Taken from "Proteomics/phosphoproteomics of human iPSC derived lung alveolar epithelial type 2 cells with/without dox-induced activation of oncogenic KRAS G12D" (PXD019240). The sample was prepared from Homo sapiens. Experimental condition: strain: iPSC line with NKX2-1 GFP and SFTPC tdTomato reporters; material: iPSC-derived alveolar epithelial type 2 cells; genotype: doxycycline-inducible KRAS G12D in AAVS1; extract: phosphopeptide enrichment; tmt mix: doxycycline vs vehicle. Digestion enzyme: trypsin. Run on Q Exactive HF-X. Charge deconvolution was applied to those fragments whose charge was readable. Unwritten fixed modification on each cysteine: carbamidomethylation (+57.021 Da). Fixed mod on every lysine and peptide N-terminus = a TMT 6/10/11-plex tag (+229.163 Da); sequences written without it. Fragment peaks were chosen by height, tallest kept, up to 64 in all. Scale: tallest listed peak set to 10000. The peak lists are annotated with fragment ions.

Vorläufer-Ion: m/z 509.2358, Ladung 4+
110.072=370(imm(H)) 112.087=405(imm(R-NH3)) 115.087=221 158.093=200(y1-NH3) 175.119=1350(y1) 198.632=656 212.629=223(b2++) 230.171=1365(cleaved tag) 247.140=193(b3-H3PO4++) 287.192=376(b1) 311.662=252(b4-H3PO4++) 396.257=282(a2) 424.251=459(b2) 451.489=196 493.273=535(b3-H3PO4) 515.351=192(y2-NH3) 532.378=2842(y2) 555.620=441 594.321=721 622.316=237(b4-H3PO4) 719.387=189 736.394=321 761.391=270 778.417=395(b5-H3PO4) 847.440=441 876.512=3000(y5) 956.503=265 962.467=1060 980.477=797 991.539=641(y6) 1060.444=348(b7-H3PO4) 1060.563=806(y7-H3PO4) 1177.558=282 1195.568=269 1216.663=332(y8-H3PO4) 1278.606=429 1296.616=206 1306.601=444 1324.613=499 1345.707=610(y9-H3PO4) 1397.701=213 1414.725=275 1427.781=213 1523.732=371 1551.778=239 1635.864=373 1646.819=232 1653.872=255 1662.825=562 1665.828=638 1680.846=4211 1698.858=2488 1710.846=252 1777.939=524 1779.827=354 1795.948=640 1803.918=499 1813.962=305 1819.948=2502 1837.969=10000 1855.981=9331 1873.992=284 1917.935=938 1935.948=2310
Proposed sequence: GHS(ph)ERS(ph)DTNEKR (confident)
Formula: C70[13C]8H132N24[15N]2O33P2; Calculated mass: 2032.9134 Da; Bonds covered: 6 of 11; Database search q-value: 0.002; Source protein: NK-tumor recognition protein (NKTR, P30414); Position in protein: 258-269; Protein's organism: Homo sapiens; Residues whose order the peaks leave open: S3-S6, T8-E10